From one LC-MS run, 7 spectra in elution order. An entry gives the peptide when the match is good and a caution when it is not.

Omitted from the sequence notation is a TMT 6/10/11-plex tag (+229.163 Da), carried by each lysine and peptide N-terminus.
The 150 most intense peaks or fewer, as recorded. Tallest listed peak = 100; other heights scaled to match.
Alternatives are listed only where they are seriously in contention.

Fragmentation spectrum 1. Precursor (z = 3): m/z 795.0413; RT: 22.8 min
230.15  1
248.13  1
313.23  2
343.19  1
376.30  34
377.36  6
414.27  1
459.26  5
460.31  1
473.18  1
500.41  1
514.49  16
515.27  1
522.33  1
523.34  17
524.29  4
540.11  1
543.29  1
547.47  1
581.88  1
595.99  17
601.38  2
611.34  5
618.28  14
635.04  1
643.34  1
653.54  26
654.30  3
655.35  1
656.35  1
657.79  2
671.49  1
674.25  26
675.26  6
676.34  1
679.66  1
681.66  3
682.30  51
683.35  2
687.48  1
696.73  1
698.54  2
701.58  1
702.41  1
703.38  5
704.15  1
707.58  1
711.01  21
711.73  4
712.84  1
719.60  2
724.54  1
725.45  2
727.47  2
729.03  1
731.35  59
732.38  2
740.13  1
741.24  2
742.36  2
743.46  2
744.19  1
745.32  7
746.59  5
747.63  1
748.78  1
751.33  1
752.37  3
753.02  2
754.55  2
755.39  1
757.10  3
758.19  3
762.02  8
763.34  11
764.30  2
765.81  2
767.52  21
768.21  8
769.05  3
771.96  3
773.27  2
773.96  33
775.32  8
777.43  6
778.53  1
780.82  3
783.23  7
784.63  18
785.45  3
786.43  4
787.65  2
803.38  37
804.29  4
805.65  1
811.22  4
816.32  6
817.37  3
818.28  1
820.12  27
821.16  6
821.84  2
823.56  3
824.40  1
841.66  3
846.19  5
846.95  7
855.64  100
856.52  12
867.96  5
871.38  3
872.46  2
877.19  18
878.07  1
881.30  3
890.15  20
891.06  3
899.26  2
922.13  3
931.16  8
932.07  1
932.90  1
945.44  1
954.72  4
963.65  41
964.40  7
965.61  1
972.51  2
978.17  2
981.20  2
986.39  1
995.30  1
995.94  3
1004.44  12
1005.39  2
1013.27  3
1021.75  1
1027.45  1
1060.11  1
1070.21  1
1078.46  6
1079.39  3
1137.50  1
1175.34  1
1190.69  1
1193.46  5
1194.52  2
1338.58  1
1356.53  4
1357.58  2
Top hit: LAEQAERYDDM(+15.99)AS(+79.97)AMK 85% or LAEQAERYDDMAS(+79.97)AM(+15.99)K 10%
Annotated peaks (top candidate): y1+ (376.30) | y4+ (745.32) | y5+ (816.32) | y6+ (963.65) | y7+ (1078.46) | y8+ (1193.46) | y9+ (1356.53) | y10++ (757.10) | b5+ (742.36) | b6+ (871.38) | b7++ (514.49) | b8++ (595.99) | b9++ (653.54) | b10++ (711.01) | b11++ (784.63) | b12++ (820.12) | b15++ (1004.44) | b14-H3PO4++ (890.15) | y1+ M+1 (377.36) | y5+ M+1 (817.37) | b6+ M+1 (872.46) | y7+ M+1 (1079.39) | y8+ M+1 (1194.52) | y9+ M+1 (1357.58)

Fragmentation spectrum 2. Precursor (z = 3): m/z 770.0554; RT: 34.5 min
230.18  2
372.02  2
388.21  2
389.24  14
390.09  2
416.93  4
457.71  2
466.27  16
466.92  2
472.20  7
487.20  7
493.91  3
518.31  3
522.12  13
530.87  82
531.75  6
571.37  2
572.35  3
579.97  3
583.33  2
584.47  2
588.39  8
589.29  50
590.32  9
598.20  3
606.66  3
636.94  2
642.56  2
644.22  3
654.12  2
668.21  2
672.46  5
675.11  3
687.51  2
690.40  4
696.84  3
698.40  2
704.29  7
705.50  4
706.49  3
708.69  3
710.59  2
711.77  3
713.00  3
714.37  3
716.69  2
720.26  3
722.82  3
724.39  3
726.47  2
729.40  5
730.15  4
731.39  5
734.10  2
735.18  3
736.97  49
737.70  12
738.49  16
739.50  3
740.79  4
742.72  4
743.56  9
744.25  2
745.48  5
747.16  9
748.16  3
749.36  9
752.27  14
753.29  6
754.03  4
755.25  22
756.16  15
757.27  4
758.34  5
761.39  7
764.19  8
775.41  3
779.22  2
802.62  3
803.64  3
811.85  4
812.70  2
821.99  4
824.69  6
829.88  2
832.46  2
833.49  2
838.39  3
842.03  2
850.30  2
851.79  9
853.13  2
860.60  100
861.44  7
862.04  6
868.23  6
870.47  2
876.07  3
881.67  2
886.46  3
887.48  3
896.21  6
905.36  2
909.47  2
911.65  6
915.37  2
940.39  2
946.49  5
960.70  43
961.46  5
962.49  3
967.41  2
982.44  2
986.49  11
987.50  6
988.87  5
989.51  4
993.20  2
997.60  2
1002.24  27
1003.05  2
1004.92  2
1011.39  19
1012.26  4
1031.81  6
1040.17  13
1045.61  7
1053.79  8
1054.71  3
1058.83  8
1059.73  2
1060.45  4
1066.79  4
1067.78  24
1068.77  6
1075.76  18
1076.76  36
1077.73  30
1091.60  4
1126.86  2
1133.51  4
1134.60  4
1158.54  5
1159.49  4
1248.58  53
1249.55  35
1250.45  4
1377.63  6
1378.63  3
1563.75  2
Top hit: GTVT(-18.01)DFPGFDERADAETLR 60% or GT(-18.01)VTDFPGFDERADAETLR 15% or GTVTD(-18.01)FPGFDERADAETLR 15%
Annotated peaks (top candidate): y3+ (389.24) | y4+ (518.31) | y5+ (589.29) | y6+ (704.29) | y7+ (775.41) | y8++ (466.27) | y9+ (1060.45) | y9++ (530.87) | b3+ (487.20) | b6+ (832.46) | b8+ (986.49) | b9+ (1133.51) | b10+ (1248.58) | b11+ (1377.63) | b14++ (860.60) | b16++ (960.70) | b18++ (1067.78) | y9-H2O++ or y9-NH3++ (522.12) | b14-H2O++ or b14-NH3++ (851.79) | y18++ or b17++ (1011.39) | b18-H2O++ or b18-NH3++ (1058.83) | prec-H2O+++ (764.19) | y3+ M+1 (390.09) | y5+ M+1 (590.32) | b8+ M+1 (987.50) | b9+ M+1 (1134.60) | b10+ M+1 (1249.55) | b11+ M+1 (1378.63)

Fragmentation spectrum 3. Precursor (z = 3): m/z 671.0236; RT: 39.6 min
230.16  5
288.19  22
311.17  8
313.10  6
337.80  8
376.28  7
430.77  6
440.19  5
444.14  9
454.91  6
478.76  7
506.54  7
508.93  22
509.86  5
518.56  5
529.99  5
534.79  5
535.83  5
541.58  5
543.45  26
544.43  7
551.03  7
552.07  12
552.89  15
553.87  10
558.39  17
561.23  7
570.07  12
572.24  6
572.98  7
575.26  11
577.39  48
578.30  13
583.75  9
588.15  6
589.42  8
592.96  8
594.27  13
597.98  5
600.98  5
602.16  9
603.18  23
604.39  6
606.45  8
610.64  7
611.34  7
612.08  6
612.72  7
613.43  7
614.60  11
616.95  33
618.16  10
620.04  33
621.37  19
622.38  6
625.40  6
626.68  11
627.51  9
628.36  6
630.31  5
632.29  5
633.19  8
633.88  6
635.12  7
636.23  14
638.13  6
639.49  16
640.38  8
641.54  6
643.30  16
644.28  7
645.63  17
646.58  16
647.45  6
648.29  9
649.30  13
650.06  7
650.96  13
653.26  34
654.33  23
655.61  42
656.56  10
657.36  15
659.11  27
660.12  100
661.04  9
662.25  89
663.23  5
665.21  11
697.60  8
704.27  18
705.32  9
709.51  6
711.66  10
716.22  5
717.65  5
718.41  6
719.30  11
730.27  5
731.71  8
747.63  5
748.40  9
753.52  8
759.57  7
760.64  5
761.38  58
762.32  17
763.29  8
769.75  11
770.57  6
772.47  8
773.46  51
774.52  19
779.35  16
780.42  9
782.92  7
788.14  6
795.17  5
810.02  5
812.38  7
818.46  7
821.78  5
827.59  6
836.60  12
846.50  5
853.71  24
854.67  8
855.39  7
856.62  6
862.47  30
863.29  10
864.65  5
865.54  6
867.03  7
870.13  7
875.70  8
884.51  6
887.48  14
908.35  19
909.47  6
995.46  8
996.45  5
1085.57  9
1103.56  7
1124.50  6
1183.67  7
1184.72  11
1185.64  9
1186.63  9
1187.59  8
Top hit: AYLPVNES(-18.01)FGFTADLR 80% or AYLPVNE(-18.01)SFGFTADLR 5%
Annotated peaks (top candidate): y2+ (288.19) | y5+ (575.26) | y7+ (779.35) | y9+ (995.46) | y10+ (1124.50) | y11++ (620.04) | b3+ (577.39) | b5+ (773.46) | b6+ (887.48) | b8+ (1085.57) | b8++ (543.45) | b9++ (616.95) | b10++ (645.63) | b14++ (862.47) | prec-H2O+++ (665.21) | b3+ M+1 (578.30) | y7+ M+1 (780.42) | y9+ M+1 (996.45)

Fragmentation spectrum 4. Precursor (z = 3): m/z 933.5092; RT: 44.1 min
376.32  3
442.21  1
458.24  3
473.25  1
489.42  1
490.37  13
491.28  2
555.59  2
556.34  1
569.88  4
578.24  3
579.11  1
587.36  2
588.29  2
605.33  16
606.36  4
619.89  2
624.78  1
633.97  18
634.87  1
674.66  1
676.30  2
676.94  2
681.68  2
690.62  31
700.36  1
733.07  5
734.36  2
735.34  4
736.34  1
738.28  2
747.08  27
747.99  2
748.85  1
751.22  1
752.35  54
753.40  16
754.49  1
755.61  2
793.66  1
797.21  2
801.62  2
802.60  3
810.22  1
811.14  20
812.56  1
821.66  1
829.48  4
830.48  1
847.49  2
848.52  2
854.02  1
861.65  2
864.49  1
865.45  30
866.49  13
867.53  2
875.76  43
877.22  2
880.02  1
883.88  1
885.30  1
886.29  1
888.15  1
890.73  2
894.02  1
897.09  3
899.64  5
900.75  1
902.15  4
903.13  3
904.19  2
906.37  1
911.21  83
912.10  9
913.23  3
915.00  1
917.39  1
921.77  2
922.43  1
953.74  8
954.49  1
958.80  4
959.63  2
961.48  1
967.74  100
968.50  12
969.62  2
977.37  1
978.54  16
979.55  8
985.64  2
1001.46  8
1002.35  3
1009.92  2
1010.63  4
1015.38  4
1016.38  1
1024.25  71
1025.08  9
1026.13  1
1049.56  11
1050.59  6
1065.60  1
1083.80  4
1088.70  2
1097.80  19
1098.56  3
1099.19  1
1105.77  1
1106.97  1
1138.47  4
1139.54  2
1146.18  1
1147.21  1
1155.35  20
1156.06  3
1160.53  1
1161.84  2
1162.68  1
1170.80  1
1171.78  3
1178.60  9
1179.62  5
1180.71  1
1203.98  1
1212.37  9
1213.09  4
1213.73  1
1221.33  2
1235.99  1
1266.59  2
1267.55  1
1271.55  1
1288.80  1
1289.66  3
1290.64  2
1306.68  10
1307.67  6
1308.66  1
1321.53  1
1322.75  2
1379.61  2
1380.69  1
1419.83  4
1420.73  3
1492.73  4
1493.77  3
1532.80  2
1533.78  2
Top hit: IDQ(+0.98)LEGDHQLIQEALIFDNK 85%
Annotated peaks: y1+ (376.32) | y2+ (490.37) | y3+ (605.33) | y4+ (752.35) | y5+ (865.45) | y6+ (978.54) | y7+ (1049.56) | y8+ (1178.60) | y9+ (1306.68) | y10+ (1419.83) | y11+ (1532.80) | y13++ (899.64) | y15++ (985.64) | b2+ (458.24) | b5+ (829.48) | b7+ (1001.46) | b8+ (1138.47) | b8++ (569.88) | b9++ (633.97) | b10++ (690.62) | b11+ (1492.73) | b11++ (747.08) | b12++ (811.14) | b13++ (875.76) | b14++ (911.21) | b15++ (967.74) | b16++ (1024.25) | b18++ (1155.35) | b19++ (1212.37) | y4-NH3+ (735.34) | y5-NH3+ (848.52) | y9-NH3+ (1289.66) | b17++ or y17-H2O++ (1097.80) | y2+ M+1 (491.28) | y3+ M+1 (606.36) | y4-NH3+ M+1 (736.34) | y4+ M+1 (753.40) | b5+ M+1 (830.48) | y5+ M+1 (866.49) | y6+ M+1 (979.55) | b7+ M+1 (1002.35) | y7+ M+1 (1050.59) | b8+ M+1 (1139.54) | y8+ M+1 (1179.62) | y9-NH3+ M+1 (1290.64) | y9+ M+1 (1307.67) | y10+ M+1 (1420.73) | b11+ M+1 (1493.77) | y11+ M+1 (1533.78)

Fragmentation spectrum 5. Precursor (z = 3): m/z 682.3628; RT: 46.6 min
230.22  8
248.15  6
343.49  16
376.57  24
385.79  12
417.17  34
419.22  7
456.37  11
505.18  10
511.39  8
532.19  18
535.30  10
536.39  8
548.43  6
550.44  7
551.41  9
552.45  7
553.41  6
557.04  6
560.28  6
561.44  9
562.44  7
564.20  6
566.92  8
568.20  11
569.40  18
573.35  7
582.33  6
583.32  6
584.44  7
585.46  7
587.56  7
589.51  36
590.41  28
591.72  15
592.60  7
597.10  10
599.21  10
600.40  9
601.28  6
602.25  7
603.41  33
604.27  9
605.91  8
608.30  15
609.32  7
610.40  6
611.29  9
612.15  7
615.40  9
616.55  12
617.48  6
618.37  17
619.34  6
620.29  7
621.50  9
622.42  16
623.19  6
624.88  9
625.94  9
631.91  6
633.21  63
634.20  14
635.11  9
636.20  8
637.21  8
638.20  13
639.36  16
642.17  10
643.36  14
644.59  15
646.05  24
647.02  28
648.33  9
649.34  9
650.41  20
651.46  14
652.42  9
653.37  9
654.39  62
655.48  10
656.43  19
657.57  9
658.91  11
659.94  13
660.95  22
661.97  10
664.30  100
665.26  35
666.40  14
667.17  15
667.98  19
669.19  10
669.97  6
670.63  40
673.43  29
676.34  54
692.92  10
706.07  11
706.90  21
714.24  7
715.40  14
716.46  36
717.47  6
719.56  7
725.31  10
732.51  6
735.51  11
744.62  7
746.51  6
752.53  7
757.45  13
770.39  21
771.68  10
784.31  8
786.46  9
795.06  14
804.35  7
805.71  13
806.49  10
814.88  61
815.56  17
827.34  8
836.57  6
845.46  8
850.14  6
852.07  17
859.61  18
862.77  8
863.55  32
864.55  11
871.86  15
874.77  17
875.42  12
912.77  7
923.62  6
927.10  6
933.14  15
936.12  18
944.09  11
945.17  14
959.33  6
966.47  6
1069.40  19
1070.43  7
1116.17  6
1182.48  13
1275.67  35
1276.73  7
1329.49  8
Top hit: ILFIFIDSD(-18.01)HTDNQR 45% or ILFIFID(-18.01)SDHTDNQR 25% or ILFIFIDS(-18.01)DHTDNQR 20%
Annotated peaks (top candidate): y3+ (417.17) | y4+ (532.19) | y5+ (633.21) | y6+ (770.39) | y6++ (385.79) | y9+ (1069.40) | y9++ (535.30) | y10+ (1182.48) | y10++ (591.72) | y11+ (1329.49) | y14++ (852.07) | b2+ (456.37) | b3+ (603.41) | b4+ (716.46) | b5+ (863.55) | b9+ (1275.67) | b10++ (706.90) | b11++ (757.45) | b12++ (814.88) | b13++ (871.86) | b14++ (936.12) | prec-H2O+++ (676.34) | b3+ M+1 (604.27) | y5+ M+1 (634.20) | b4+ M+1 (717.47) | b5+ M+1 (864.55) | y9+ M+1 (1070.43) | b9+ M+1 (1276.73)

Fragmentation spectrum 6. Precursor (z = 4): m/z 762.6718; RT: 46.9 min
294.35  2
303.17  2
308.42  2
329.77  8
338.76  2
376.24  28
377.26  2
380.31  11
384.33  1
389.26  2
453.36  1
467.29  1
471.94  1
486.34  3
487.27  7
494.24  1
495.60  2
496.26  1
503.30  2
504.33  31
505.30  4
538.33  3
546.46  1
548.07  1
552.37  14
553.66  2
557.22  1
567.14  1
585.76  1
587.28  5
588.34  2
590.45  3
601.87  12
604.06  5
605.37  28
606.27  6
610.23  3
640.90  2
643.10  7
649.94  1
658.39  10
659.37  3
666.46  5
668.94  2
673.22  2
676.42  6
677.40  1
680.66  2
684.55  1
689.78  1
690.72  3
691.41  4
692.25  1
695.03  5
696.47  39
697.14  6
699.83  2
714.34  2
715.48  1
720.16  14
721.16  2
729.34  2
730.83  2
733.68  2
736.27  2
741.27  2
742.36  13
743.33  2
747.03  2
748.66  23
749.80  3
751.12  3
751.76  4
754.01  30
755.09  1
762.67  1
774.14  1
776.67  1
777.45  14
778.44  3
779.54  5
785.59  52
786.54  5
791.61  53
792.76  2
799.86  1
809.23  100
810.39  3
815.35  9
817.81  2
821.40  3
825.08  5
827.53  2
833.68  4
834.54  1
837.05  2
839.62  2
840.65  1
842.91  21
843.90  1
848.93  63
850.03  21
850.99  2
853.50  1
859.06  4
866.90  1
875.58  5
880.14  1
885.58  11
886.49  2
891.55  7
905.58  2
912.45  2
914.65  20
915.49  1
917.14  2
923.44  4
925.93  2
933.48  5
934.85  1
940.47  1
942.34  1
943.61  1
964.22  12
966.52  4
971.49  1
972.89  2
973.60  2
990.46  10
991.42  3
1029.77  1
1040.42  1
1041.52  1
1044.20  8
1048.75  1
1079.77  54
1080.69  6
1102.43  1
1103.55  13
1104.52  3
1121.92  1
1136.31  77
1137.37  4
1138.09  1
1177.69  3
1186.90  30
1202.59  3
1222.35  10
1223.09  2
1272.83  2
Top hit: ELRFEIGEGENLDLPYGLERAIQR picked at isotope +1 60%
Annotated peaks: y4+ (487.27) | y7+ (885.58) | y10++ (601.87) | y20++ (1136.31) | b12++ (809.23) | y11++ or y17+++ (658.39) | y7+ M+1 (886.49)

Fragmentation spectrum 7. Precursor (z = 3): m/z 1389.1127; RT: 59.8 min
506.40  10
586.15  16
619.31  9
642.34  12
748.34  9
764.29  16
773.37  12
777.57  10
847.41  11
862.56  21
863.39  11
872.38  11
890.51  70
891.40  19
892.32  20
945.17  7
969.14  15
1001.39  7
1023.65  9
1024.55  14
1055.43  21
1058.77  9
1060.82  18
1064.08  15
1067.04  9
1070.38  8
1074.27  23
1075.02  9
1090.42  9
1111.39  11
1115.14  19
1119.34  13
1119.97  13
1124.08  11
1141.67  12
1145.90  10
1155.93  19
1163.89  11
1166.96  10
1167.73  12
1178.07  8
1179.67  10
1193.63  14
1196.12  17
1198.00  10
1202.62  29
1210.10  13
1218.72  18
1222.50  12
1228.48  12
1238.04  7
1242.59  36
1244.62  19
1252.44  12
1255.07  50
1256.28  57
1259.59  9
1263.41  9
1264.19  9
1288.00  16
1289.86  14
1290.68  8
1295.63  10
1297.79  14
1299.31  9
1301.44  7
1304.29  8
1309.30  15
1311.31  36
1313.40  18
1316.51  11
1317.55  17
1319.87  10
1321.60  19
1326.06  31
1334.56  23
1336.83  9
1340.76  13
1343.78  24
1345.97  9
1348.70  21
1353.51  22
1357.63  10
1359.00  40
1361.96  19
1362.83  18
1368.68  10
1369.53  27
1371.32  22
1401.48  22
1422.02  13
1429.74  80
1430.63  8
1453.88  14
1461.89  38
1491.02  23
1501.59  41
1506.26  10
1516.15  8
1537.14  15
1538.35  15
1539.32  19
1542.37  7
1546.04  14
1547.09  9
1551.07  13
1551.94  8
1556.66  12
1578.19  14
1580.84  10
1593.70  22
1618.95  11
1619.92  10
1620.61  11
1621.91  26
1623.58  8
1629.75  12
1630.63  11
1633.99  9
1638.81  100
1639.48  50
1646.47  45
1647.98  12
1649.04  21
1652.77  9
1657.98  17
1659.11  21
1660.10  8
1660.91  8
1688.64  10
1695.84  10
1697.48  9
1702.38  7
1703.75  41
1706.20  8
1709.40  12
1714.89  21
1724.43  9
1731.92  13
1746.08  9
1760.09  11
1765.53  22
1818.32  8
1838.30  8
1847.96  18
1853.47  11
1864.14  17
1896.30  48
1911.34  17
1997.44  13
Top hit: FELTGIPPAPR(+14.02)GVPQIEVTFDIDANGILNVSAVDK 30%
Annotated peaks: y5+ (748.34) | y6+ (847.41) | y10+ (1244.62) | y11+ (1359.00) | y12+ (1429.74) | y18++ (1060.82) | y23++ (1343.78) | y29++ (1638.81) | b3+ (619.31) | b6+ (890.51) | b17++ (1023.65) | b21++ (1255.07) | b22++ (1311.31) | b23++ (1368.68) | b30++ (1709.40) | b33++ (1838.30) | y11-H2O+ (1340.76) | y14+ or b14-H2O+ (1657.98) | b6+ M+1 (891.40) | y12+ M+1 (1430.63)

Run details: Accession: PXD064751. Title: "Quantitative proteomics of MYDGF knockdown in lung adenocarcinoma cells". The sample is from Homo sapiens. Peptides were generated by digestion with trypsin. MS instrument: Orbitrap Fusion Lumos | fragmentation: CID. MS2 resolution: low (0.5 m/z tolerance).